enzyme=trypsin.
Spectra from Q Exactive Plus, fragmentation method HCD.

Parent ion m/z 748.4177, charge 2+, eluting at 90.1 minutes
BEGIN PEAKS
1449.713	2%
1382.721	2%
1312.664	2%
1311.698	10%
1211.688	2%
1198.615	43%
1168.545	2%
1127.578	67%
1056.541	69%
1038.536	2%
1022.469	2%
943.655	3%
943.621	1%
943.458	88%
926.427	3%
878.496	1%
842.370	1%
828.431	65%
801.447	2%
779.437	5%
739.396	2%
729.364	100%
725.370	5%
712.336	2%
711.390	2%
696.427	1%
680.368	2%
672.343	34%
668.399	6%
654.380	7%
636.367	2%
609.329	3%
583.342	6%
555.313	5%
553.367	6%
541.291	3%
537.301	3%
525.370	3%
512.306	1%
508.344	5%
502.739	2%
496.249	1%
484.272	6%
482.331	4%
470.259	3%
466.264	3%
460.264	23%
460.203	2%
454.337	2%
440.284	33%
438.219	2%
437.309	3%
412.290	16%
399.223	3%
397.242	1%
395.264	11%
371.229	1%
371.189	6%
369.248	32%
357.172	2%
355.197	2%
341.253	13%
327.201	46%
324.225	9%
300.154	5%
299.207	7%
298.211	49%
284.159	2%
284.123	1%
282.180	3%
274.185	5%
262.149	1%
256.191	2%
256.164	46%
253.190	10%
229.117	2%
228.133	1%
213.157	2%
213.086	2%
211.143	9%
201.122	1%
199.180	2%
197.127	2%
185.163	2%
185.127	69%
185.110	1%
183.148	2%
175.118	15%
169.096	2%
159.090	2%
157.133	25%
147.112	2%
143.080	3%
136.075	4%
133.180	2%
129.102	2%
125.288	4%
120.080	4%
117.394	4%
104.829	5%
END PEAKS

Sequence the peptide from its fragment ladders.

Given a precursor m/z of 748.4177 and a charge of 2+, the neutral mass equals 1494.821 Da.

For the y series, read from the C-terminus and start from water plus a proton (19.018):
y1 175.118: +156.100 = R
y2 274.185: +99.067 = V
y3 460.264: +186.079 = W
y5 672.343: +212.079 = a mass that would fit D + P
y6 729.364: +57.021 = G
y7 828.431: +99.067 = V
y8 943.458: +115.027 = D
y9 1056.541: +113.083 = L/I
y10 1127.578: +71.037 = A
y11 1198.615: +71.037 = A
y12 1311.698: +113.083 = L/I
What is left from the last y ion to MH+: 184.13 = a mass that would fit A + L/I

From a start of one proton (1.007), the b ions read from the N-terminal end:
b2 185.127: +184.120 = a mass that would fit A + L/I
b3 298.211: +113.084 = L/I
b4 369.248: +71.037 = A
b5 440.284: +71.036 = A
b6 553.367: +113.083 = L/I
b7 668.399: +115.032 = D

From these steps alone: [gap 184.120]LAALDVG[gap 212.079]WVR. L stands for leucine or isoleucine, which have the same mass.

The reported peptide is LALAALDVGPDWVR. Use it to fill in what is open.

184.120: LA, 184.121 by calculation
212.079: PD, 212.080 by calculation
Whole peptide: calculated 1494.819 Da, measured 1494.821.

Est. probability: 0.99
Fragment ions:
729.364 y6
943.458 y8
185.127 b2
1056.541 y9
1127.578 y10
828.431 y7
298.211 b3
327.201 ALAA internal
256.164 ALA internal
1198.615 y11
672.343 y5
440.284 b5
369.248 b4
157.133 a2
460.264 y3
412.290 a5
175.118 y1
341.253 a4
1311.698 y12
371.189 AALD internal
553.367 b6
668.399 b7
274.185 y2
300.154 ALD internal
926.427 y8-17
525.370 a6
399.223 ALDV internal
143.080 AA internal
712.336 y6-17
1038.536 y9-18
229.117 LD internal
159.090 imm(W)
213.086 PD internal
201.122 LD-28 internal